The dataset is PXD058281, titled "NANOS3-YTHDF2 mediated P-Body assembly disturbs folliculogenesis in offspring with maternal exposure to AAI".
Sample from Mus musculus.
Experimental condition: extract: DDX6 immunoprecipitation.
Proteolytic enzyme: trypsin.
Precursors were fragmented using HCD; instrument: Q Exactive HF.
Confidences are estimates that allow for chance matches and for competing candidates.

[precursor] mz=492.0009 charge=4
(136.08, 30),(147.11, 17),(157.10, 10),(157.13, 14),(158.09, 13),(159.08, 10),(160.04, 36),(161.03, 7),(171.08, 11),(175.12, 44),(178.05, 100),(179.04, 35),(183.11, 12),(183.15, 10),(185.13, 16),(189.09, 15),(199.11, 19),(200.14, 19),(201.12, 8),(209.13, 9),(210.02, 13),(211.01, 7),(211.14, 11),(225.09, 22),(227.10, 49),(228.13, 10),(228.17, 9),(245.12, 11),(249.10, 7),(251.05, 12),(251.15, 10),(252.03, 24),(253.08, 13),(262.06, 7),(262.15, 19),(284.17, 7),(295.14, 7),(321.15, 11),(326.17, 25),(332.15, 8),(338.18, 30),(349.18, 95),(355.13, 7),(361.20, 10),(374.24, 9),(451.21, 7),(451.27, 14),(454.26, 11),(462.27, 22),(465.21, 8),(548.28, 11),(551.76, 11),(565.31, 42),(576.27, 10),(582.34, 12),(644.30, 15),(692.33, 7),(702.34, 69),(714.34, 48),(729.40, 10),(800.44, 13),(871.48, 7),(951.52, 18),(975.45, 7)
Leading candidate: SPQHFHRPDQGINIYR (highly likely)
PTMs: none
Elemental formula: C87H129N29O24
Monoisotopic mass: 1963.9765 Da
Share of listed intensity explained: 20%
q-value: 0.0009
Protein: Actin-binding LIM protein 1 (Ablim1, E9Q9C7)
Location: 397-412
Measured neutral mass: 1963.974 Da
Order not fixed by the main ion series: S1-D9, Q10-G11
Fragment matches:
Imm-Y	136.08
a2	157.10
y1-NH3	158.09
y1	175.12
b3-H2O	295.14
y2-NH3	321.15
y2	338.18
y3	451.27
y4-NH3	548.28
b9 2+	551.76
y4	565.31
b11 2+	644.30
b12-NH3 2+	692.33
Another precursor seems to contribute: LAAFGQLHK [z=2] - y1 147.11, b2 185.13, y5 582.34, y6 729.40, y7 800.44, y8 871.48